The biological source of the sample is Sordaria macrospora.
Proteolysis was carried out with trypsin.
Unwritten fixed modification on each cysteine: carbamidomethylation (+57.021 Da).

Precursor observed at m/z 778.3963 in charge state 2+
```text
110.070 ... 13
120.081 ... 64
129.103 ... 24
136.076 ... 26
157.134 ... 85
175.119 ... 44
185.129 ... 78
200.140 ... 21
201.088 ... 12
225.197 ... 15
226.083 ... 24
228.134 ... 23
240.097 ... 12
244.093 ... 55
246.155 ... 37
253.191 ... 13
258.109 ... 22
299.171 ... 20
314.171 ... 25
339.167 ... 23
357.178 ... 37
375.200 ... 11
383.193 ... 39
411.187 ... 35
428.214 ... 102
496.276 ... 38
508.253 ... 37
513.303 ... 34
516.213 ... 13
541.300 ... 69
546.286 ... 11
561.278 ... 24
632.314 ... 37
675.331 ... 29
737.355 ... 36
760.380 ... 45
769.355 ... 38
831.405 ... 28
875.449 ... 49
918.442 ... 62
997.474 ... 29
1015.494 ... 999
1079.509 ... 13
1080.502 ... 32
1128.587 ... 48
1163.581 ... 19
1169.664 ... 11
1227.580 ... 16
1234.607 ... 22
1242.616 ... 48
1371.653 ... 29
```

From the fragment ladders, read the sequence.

At charge 2+, a precursor m/z of 778.3963 gives a neutral mass of 1554.778 Da.

y ions read from the C-terminal end; the starting point is water plus a proton (19.018):
y1 175.119: +156.101 = R
y2 246.155: +71.036 = A
y3 375.200: +129.045 = E
y4 561.278: +186.078 = W
y5 632.314: +71.036 = A
y6 760.380: +128.066 = Q
y7 831.405: +71.025 = A
y8 918.442: +87.037 = S
y9 1015.494: +97.052 = P
y10 1128.587: +113.093 = L/I
y11 1242.616: +114.029 = N
y12 1371.653: +129.037 = E
Spacing between the final y ion and MH+: 184.13 = possibly A + L/I

b series | from N-terminus | start H+ (1.007):
b2 185.129: +184.122 = possibly A + L/I
b3 314.171: +129.042 = E
b4 428.214: +114.043 = N
b5 541.300: +113.086 = L/I

Putting the steps together: [gap 184.122]ENLPSAQAWEAR. This is not a full sequence. Any L could be I.

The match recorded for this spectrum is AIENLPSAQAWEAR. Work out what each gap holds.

184.122 = AI (calculated 184.121)
Whole peptide: calculated 1554.779 Da, measured 1554.778.

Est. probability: 99%
Peak identities: {"175.119": "y1", "246.155": "y2", "375.200": "y3", "561.278": "y4", "632.314": "y5", "760.380": "y6", "831.405": "y7", "918.442": "y8", "1015.494": "y9", "508.253": "y9++", "1128.587": "y10", "1242.616": "y11", "1371.653": "y12", "185.129": "b2", "314.171": "b3", "428.214": "b4", "541.300": "b5", "997.474": "y9-H2O", "411.187": "b4-NH3", "1163.581": "b11-H2O", "157.134": "a2", "513.303": "a5", "200.140": "internal NL-CO", "201.088": "internal EA", "226.083": "internal EN-H2O", "228.134": "internal NL", "244.093": "internal EN", "339.167": "internal IEN-H2O", "357.178": "internal IEN"}
Likely co-fragmented peptide: QEAFGM[Oxidation]SIEELER/2 at m/z 777.86, with b2 258.109, y4 546.286, y5 675.331, y7 875.449, y9 1079.509